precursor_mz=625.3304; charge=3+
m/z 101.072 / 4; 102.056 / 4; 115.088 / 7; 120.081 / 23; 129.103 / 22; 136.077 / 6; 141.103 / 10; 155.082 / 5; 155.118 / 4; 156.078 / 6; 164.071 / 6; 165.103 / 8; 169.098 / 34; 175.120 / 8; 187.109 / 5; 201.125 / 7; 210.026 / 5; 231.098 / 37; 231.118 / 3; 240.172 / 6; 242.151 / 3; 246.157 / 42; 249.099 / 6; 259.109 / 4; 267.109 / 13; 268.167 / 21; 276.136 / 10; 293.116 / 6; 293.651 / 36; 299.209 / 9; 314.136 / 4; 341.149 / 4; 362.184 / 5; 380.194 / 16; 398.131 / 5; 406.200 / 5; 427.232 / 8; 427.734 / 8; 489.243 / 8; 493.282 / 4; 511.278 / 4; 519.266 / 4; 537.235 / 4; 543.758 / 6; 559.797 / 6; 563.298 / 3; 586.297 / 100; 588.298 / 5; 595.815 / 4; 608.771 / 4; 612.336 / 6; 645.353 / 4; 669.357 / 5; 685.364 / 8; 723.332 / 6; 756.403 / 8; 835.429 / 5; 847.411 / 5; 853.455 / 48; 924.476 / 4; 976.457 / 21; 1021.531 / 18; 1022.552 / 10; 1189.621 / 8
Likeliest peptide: KVAPTDGPSPAPAVPGADAR
Confidence: 0.99
Chemical formula: C81H132N24O27; Error: -0.0 ppm; Share of listed intensity explained: 58%; Protein match: Ribonuclease (AXG93_1027s1120, A0A176W327); Location: 463-482; Neutral mass: 1872.969 Da; Residues whose order the peaks leave open: K1-A3, P4-D6, P8-S9, P10-A11, G16-D18
Marked peaks:
y1: 175.120
y2: 246.157
y5: 489.243
y6: 586.297
y6^2: 293.651
y7: 685.364
y8: 756.403
b3: 299.209
b6: 612.336
b7: 669.357
b9: 853.455
b9^2: 427.232
b11: 1021.531
b11^2: 511.278
b12^2: 559.797
b13: 1189.621
b3-H2O^2: 141.103
b9-H2O: 835.429
internal GP: 155.082
internal AP: 169.098
internal VAP: 268.167
internal PTD: 314.136
internal PGAD: 341.149
internal PAVPGA: 493.282
b9^2 M+1: 427.734

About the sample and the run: Organism: Marchantia polymorpha. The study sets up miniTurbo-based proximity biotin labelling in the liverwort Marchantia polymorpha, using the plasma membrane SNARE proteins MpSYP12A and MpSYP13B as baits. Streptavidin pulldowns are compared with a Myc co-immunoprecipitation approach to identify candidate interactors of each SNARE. The peptides result from digestion with trypsin. How were the spectra acquired? On Q Exactive, using HCD.